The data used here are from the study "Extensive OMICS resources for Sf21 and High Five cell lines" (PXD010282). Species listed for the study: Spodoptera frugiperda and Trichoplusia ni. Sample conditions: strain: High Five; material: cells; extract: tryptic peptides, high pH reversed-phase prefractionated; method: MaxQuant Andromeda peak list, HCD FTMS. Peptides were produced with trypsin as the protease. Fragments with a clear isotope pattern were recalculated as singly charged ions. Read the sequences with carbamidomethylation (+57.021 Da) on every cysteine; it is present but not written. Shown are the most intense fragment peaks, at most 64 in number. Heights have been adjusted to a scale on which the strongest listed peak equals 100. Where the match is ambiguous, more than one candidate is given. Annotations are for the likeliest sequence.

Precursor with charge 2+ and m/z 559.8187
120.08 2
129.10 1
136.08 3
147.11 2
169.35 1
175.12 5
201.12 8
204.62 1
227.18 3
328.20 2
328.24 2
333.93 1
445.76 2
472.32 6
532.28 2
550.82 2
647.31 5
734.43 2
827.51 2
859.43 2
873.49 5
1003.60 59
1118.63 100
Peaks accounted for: [(175.12, "y1+"), (472.32, "y4+"), (734.43, "y6+"), (445.76, "y7++"), (1003.60, "y8+"), (532.28, "b4+"), (647.31, "b5+"), (873.49, "b7+"), (201.12, "a2+"), (550.82, "prec-H2O++"), (1118.63, "prec+"), (227.18, "int LL"), (120.08, "Imm-F")]
Peptide matches:
#1 DIRFDLLAR: almost certain, 99%
Calculated monoisotopic mass: 1117.6244 Da
Mass error: -1.4 ppm
Intensity explained: 92%
Measured neutral mass: 1117.623 Da